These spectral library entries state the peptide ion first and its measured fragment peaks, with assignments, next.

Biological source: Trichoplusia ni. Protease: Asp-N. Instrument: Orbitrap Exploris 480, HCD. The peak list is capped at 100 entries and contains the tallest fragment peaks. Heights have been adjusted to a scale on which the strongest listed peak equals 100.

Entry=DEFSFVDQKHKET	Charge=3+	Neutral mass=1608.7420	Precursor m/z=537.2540
'120.081','100' "imm F"
'129.103','25'
'146.827','8'
'163.550','8'
'177.794','7'
'181.061','20'
'199.071','10'
'201.123','15'
'207.113','32' "int. FS-CO"
'217.082','77' "a2"
'219.149','11' "int. FV-CO"
'233.143','7'
'235.108','30' "int. FS"
'245.077','41' "b2"
'247.014','7'
'247.144','7' "int. FV"
'266.162','15' "int. KH"
'364.166','13'
'377.203','15' "y3"
'396.688','8'
'431.671','8'
'479.755','11'
'483.377','8'
'485.758','10'
'491.238','9'
'492.761','21' "y8 2+"
'494.553','8'
'499.426','7'
'509.759','9'
'514.262','9' "y4"
'550.280','13'
'566.295','18' "y9 2+"
'600.802','8' "y10-H2O 2+"
'609.810','20' "y10 2+"
'610.314','31'
'683.343','19' "y11 2+"
'885.443','25' "y7"
'984.508','18' "y8"
END
Estimated confidence: firm, 99%

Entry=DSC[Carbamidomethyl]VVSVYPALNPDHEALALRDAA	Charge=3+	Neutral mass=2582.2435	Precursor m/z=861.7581
'120.081','31'
'129.066','7'
'129.102','57'
'130.065','7'
'133.043','49' "imm C(cam)"
'136.076','44' "imm Y"
'141.103','16'
'159.092','29'
'169.097','34'
'186.087','9'
'187.108','18'
'200.140','9'
'201.123','17'
'202.083','7'
'203.066','8' "b2"
'212.103','10'
'226.119','9'
'228.135','7'
'231.062','8'
'232.112','9'
'244.130','6'
'254.078','34'
'256.129','8'
'260.107','10'
'268.166','21'
'272.088','24'
'282.181','11' "int. PAL"
'330.130','12'
'332.161','8' "int. YPA"
'343.161','7'
'345.087','42' "b3-H2O"
'347.140','7' "int. SC[Carbamidomethyl]V"
'353.147','7'
'363.097','59' "b3"
'371.156','54'
'396.224','21' "int. PALN"
'434.171','7' "a4"
'462.166','27' "b4"
'503.237','10'
'539.246','10'
'639.829','12' "y12 2+"
'696.849','8' "y13 2+"
'697.353','9' "y13 2+ isotope"
'753.391','8' "y14 2+"
'753.896','14' "y14 2+ isotope"
'788.907','8' "y15 2+"
'789.407','12' "y15 2+ isotope"
'800.462','12' "y8"
'814.675','8'
'818.437','10'
'823.194','7'
'829.427','9'
'837.436','63' "y16 2+"
'837.936','100' "y16 2+ isotope"
'843.307','7'
'843.473','6'
'847.454','9'
'848.440','7'
'850.700','7'
'851.460','9'
'858.444','8'
'859.641','10'
'878.457','7'
'905.471','8'
'910.953','8'
'918.969','27' "y17 2+"
'919.468','57' "y17 2+ isotope"
'924.502','6'
'926.496','7'
'927.826','6'
'929.508','14' "y9"
'931.508','11'
'934.508','8'
'939.497','8'
'945.502','8'
'946.460','7'
'948.436','14'
'969.007','6'
'1004.510','7'
'1012.029','20' "y19 2+"
'1012.521','31'
'1019.505','8'
'1053.557','7'
'1061.551','10' "y20 2+"
'1062.058','27'
'1066.564','31' "y10"
'1112.541','11'
'1168.576','8'
'1181.601','9' "y11"
'1261.629','9' "y12-NH3"
'1278.645','55' "y12"
'1279.649','59' "y12 isotope"
'1392.690','22' "y13"
'1393.689','25' "y13 isotope"
'1505.779','8' "y14"
'1506.769','8' "y14 isotope"
'1577.817','11'
'1673.858','32' "y16"
'1674.868','43' "y16 isotope"
'1676.852','8'
END
Estimated confidence: firm, 99%

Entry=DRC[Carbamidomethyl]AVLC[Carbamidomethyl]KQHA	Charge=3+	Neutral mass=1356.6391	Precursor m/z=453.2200
'129.102','39'
'133.043','19' "imm C(cam)"
'145.097','7'
'156.077','7'
'173.128','8'
'176.103','4'
'178.823','4'
'183.113','4'
'187.108','5'
'194.504','4'
'202.590','6'
'209.104','7' "y2-H2O"
'214.204','4'
'216.587','6' "b3 2+"
'227.114','37' "y2"
'238.109','8'
'248.115','5'
'249.098','7'
'252.105','11' "b4 2+"
'255.109','6' "b2-NH3"
'263.631','5'
'267.178','4'
'287.642','15'
'289.133','6' "int. C[Carbamidomethyl]K"
'313.641','4' "y5-NH3 2+"
'322.153','8' "y5 2+"
'337.163','15' "y3-H2O"
'338.147','16' "y3-NH3"
'355.172','8' "y3"
'366.226','4'
'378.695','8' "y6 2+"
'394.219','5' "int. KQH"
'414.207','10'
'414.883','5'
'417.192','7' "int. C[Carbamidomethyl]KQ"
'432.167','30' "b3"
'469.520','5'
'475.210','27' "a4"
'483.269','22' "y4"
'503.204','100' "b4"
'526.257','8'
'530.272','6' "int. LC[Carbamidomethyl]KQ"
'554.252','7' "int. C[Carbamidomethyl]KQH"
'557.270','5' "b9-H2O 2+"
'557.765','5' "b9-NH3 2+"
'566.272','8' "b9 2+"
'572.259','5'
'574.278','37' "a5"
'602.272','83' "b5"
'626.275','5' "y5-NH3"
'639.344','8'
'643.300','44' "y5"
'687.361','10' "a6"
'715.355','24' "b6"
'756.381','20' "y6"
'836.058','5'
'875.398','5'
'1291.299','4'
'1383.041','5'
END
Estimated confidence: firm, 99%

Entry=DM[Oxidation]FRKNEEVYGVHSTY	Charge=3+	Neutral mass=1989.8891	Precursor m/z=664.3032
'136.076','38' "imm Y"
'149.075','31'
'171.076','16'
'182.045','18'
'182.081','18' "y1"
'189.087','19'
'199.071','13' "b2-CH4SO"
'225.098','13'
'243.081','10'
'246.043','8'
'260.107','40'
'263.070','12' "b2"
'283.129','21' "y2"
'294.157','9'
'334.141','8'
'373.192','8'
'457.220','15'
'469.215','10' "b7 2+"
'489.210','12' "y4-H2O"
'501.737','15'
'507.220','24' "y4"
'519.740','11'
'533.735','16' "b8 2+"
'537.274','12'
'541.252','12'
'543.261','9'
'544.253','10'
'551.273','10'
'564.261','10'
'564.593','13'
'569.270','21'
'570.600','9'
'583.267','19' "b9 2+"
'598.279','8'
'627.291','11'
'631.736','12'
'632.136','9'
'635.143','15'
'635.342','13'
'643.316','8'
'645.097','12'
'645.299','9' "y6-H2O"
'657.946','11'
'658.144','10'
'658.635','12' "parent-NH3 3+"
'673.105','9'
'693.305','16' "b11 2+"
'695.122','8'
'696.039','8'
'697.121','8'
'701.623','15'
'705.879','11'
'718.135','8'
'726.888','10'
'727.143','12'
'728.854','11'
'729.132','14'
'729.367','12'
'733.149','13'
'733.390','24'
'733.637','26'
'737.646','30'
'737.894','37'
'739.903','9'
'742.849','22' "b12 2+"
'744.382','8' "b6-CH4SO"
'750.654','11'
'750.905','8'
'751.151','13'
'752.897','10'
'754.905','20'
'755.158','26'
'755.409','28'
'757.403','16'
'757.653','25'
'761.410','18'
'761.656','43'
'761.908','40'
'765.400','8'
'765.914','74'
'766.163','100'
'778.411','9'
'782.665','8'
'783.169','9'
'787.172','10'
'787.418','9'
'789.421','13'
'789.667','17'
'790.357','8' "b6-H2O"
'793.672','28'
'793.922','52'
'794.174','35'
'797.383','8'
'797.933','23'
'798.178','37'
'808.360','16' "y7-H2O"
'811.378','13' "b13 2+"
'826.372','33' "y7"
'865.426','8'
'925.446','10' "y8"
END
Estimated confidence: firm, 99%

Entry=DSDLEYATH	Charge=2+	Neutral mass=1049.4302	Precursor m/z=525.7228
'120.081','2'
'127.087','1'
'129.102','27'
'130.050','17'
'131.082','3'
'133.061','5'
'136.076','5' "imm Y"
'139.050','4'
'145.098','2'
'147.077','2'
'156.077','100' "y1"
'157.061','11'
'159.077','3'
'175.072','55' "a2"
'178.521','2'
'182.082','3'
'183.113','3'
'185.056','41' "b2-H2O"
'185.066','2'
'185.129','2'
'187.109','3'
'201.123','28' "int. DL-CO"
'201.134','2'
'203.066','27' "b2"
'211.119','2'
'215.140','5' "int. LE-CO"
'218.978','1'
'228.098','10'
'229.118','15' "int. DL"
'235.108','4' "int. YA"
'239.115','17' "y2-H2O"
'243.134','7' "int. LE"
'247.109','2'
'257.124','48' "y2"
'257.141','2'
'265.119','4' "int. EY-CO"
'270.145','2'
'275.101','2' "int. EY-H2O"
'282.073','2'
'286.139','2'
'288.155','2'
'293.114','4' "int. EY"
'300.083','41' "b3-H2O"
'310.153','4' "y3-H2O"
'318.093','38' "b3"
'318.117','2'
'328.162','23' "y3"
'336.158','2' "int. YAT"
'340.660','4'
'358.160','8' "int. DLE"
'364.151','2' "int. EYA"
'364.654','3'
'385.170','2'
'403.184','4'
'410.745','2'
'411.248','3'
'442.988','2'
'445.256','3'
'445.754','3'
'446.319','2'
'447.189','4'
'453.261','3'
'458.762','2'
'459.254','7'
'467.765','9'
'468.259','23'
'473.215','6' "y4-H2O"
'480.773','6'
'491.225','32' "y4"
'491.266','3'
'494.771','2'
'508.086','3'
'508.253','3'
'516.273','2'
'516.765','35'
'522.884','3'
'560.276','3'
'573.315','2'
'575.562','2'
'576.573','2'
'576.822','3'
'579.318','2'
'583.572','2'
'584.249','4'
'594.309','3'
'602.257','18' "y5-H2O"
'620.269','30' "y5"
'680.311','4'
'690.995','2'
'713.396','2'
'715.342','3' "y6-H2O"
'733.354','14' "y6"
'788.387','2'
'800.430','2'
'804.415','5'
'830.371','5' "y7-H2O"
'848.377','12' "y7"
'855.464','2'
'869.375','2'
END
Estimated confidence: firm, 99%